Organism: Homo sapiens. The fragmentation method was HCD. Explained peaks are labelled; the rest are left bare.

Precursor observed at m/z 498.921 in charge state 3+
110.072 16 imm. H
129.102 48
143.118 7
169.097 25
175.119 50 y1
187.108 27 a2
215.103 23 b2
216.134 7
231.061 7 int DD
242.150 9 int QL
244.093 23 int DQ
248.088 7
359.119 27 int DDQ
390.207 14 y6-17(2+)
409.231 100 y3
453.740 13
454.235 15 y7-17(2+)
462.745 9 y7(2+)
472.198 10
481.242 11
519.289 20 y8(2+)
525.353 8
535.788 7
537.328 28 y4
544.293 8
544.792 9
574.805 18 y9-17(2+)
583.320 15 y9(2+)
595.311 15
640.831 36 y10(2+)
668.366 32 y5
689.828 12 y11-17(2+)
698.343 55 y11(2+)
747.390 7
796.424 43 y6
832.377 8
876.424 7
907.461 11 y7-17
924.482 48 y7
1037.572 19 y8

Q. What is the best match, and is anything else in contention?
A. VDDQLQQMKPHR
Probability correct: 0.99

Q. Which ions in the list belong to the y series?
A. y1, y3, y4, y5, y6, y7, y8, y9, y10 and y11.

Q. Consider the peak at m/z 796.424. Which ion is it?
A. The peak at m/z 796.424 belongs to y6, i.e. the last 6 residues (QMKPHR), charge 1+.

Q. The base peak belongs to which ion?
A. The peak at m/z 409.231 comes from y3, that is, the last 3 residues (PHR), charge 1+.

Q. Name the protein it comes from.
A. Laminin subunit alpha-5 (LAMA5, O15230), residues 3217 to 3228.